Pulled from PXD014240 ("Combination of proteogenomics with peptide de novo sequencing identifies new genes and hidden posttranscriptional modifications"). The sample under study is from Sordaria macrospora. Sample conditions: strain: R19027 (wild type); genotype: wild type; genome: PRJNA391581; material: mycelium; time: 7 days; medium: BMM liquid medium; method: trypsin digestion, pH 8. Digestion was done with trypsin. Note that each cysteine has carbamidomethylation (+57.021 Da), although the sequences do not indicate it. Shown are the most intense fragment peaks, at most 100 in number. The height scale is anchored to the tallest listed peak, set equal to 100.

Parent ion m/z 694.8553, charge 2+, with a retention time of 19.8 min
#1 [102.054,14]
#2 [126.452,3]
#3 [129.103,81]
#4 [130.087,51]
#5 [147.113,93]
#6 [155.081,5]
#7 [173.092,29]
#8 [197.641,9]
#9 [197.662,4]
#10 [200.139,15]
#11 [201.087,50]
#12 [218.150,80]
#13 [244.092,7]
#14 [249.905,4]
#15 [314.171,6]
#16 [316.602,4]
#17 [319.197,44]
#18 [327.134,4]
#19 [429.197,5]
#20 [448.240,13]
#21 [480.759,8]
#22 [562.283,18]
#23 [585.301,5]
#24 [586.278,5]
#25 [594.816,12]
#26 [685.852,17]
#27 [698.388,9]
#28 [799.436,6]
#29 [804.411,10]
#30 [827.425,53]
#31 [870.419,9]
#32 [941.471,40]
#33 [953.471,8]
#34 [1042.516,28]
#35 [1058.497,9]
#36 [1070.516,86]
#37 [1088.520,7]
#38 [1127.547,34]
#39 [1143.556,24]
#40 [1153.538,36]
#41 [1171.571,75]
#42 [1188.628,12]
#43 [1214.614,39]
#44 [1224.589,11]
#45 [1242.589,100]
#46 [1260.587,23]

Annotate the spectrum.
102.054: immonium E, 129.103: y1-H2O, 130.087: y1-NH3, 147.113: y1, 173.092: a2, 200.139: y2-H2O, 201.087: b2, 218.150: y2, 244.092: int EN, 314.171: b3, 319.197: y3, 429.197: b4, 448.240: y4, 480.759: y8++, 562.283: y5, 585.301: b5, 586.278: b10++, 594.816: y10++, 685.852: precursor-H2O++, 698.388: b6, 799.436: a7, 804.411: y7, 827.425: b7, 941.471: b8, 1042.516: a9, 1070.516: b9, 1153.538: b10-H2O, 1171.571: b10, 1188.628: y10, 1224.589: b11-H2O, 1242.589: b11

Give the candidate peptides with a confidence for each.
AELDRLENETAK - 99%

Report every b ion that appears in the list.
b2, b3, b4, b5, b6, b7, b8, b9, b10 and b11.

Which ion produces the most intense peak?
The ion b11 accounts for m/z 1242.589: the first 11 residues (AELDRLENETA), charge 1+.

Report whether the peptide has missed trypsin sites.
Missed after R5; count 1.